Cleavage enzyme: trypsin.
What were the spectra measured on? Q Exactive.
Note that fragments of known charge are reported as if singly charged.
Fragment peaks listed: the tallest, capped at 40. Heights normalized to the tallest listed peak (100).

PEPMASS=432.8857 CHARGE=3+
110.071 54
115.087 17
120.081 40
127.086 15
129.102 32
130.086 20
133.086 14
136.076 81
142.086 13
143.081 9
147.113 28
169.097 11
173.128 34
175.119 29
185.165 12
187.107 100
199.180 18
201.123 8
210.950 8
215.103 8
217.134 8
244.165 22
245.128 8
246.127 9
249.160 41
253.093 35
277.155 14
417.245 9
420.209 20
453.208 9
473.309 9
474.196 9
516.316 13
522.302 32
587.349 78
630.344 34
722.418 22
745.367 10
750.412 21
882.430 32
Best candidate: DVSLHDPIGTDK (very strong)
PTMs: none | Formula: C55H89N15O21 | Matched intensity: 35% | Cleavages seen: 6 of 11 | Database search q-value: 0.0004 | Observed mass: 1295.635 Da
Assigned peaks: {"Imm-H": 110.071, "y1-H2O": 129.102, "y1-NH3": 130.086, "y1": 147.113, "a2": 187.107, "b2": 215.103, "y4": 420.209, "internal SLHD": 453.208, "y6": 630.344, "y7": 745.367, "y8": 882.430}